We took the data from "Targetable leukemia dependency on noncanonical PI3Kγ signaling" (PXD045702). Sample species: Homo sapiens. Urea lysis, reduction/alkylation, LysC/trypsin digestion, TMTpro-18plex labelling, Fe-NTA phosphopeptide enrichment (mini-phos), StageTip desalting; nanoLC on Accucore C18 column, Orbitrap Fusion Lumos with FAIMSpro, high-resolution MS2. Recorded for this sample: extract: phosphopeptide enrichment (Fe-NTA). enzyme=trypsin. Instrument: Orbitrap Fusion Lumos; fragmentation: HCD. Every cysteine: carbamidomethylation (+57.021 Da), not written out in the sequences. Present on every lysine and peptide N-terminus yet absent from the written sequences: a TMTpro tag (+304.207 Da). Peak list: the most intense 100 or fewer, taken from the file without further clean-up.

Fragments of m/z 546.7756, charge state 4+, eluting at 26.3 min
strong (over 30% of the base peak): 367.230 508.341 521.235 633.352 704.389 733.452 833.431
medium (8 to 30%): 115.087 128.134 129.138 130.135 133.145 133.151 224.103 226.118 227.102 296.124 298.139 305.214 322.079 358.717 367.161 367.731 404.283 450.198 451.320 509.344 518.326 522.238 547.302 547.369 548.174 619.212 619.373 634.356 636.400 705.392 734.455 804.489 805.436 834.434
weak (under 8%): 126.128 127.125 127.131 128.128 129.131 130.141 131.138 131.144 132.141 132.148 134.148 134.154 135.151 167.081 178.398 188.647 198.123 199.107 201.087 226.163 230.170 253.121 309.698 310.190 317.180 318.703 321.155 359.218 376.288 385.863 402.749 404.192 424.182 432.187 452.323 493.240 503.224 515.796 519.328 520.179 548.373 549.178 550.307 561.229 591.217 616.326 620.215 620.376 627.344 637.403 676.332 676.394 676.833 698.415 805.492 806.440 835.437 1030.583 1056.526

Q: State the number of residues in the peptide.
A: It has 15 residues.

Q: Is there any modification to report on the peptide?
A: Yes, record phosphorylation on S8.

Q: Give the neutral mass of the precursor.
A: 2183.073 Da [(m/z − 1.00728) × 4].

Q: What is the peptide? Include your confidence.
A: VNDAEPGS[Phospho]PEAPQGK (confidence 0.99)

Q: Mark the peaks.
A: b3 = 633.352, y2 = 508.341, b5 = 833.431, y4 = 733.452, y4^2+ = 367.230, b4 = 704.389, b5 13C = 834.434, internal PGS[Phospho]PEA = 619.212, b3 13C = 634.356, b1 = 404.283, y4-17^2+ = 358.717, y1 = 451.320, internal PQ = 226.118, y4 13C = 734.455, y3-17 = 619.373, internal AEP = 298.139, internal PGS[Phospho]PE = 548.174, y3 = 636.400, b2 = 518.326, internal PGS[Phospho] = 322.079, y4^2+ 13C = 367.731, y2 13C = 509.344, b4 13C = 705.392, y5 = 804.489, a5 = 805.436, internal EP = 227.102, whole tag = 305.214, reporter ion = 133.151, reporter ion = 128.134, reporter ion = 130.135, reporter ion = 129.138, reporter ion = 133.145, reporter ion = 134.148, reporter ion = 131.144, reporter ion = 135.151, reporter ion = 132.141, reporter ion = 134.154, reporter ion = 130.141, reporter ion = 131.138, reporter ion = 128.128, reporter ion = 132.148, reporter ion = 129.131, reporter ion = 127.131, y5^2+ = 402.749, reporter ion = 126.128, reporter ion = 127.125, y10^2+ = 676.332, internal PGS[Phospho]PEA 13C = 620.215, internal AE = 201.087, y4-17^2+ 13C = 359.218, b8-98 = 1056.526, y10^2+ 13C = 676.833, y3-17 13C = 620.376, a1 = 376.288, y5 13C = 805.492, internal PGS[Phospho]PE 13C = 549.178, a5 13C = 806.440, internal PQ-28 = 198.123, y8-98^2+ = 550.307, y7^2+ = 515.796, y3 13C = 637.403, y1 13C = 452.323, b5 13C2 = 835.437, a4 = 676.394, y1^2+ = 226.163, internal EP-28 = 199.107, b3-17 = 616.326, y7 = 1030.583, y10-98^2+ = 627.344, b2 13C = 519.328, y3-17^2+ = 310.190, y3^2+ = 318.703

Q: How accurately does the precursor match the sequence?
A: The error is -1.1 ppm, given a calculated m/z of 546.7762.

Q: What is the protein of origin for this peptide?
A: ATP-dependent RNA helicase DDX51 (DDX51, Q8N8A6), residues 76 to 90.

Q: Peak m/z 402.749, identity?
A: m/z 402.749 corresponds to y5^2+, i.e. the last 5 residues (APQGK), charge 2+.

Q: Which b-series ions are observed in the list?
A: b1, b2, b3, b4 and b5.